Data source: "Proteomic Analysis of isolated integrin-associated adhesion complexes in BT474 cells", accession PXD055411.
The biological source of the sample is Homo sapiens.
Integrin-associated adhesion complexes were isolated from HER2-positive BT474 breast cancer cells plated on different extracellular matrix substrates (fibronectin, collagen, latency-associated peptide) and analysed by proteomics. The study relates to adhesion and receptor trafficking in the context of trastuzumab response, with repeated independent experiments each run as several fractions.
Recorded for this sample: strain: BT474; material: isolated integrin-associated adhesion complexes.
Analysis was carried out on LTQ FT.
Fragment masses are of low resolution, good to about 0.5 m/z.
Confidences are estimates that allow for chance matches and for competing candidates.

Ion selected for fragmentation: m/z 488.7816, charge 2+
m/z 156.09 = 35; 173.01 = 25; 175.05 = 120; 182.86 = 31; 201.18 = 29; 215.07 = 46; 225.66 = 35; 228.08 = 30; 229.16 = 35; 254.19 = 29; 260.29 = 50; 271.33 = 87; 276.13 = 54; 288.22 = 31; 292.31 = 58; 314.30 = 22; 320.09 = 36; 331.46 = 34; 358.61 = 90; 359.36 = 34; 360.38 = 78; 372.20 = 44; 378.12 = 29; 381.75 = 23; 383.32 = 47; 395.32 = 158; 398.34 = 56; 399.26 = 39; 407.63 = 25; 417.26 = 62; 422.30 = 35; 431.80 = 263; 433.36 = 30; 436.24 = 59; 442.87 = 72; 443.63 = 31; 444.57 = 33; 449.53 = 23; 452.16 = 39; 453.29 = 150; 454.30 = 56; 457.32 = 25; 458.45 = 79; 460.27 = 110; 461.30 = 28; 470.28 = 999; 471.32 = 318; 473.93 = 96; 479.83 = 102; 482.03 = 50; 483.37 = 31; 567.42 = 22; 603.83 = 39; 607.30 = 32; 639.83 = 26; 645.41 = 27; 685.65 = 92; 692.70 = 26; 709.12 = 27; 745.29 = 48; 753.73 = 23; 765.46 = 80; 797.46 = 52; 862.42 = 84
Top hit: none found
Neutral mass: 975.549 Da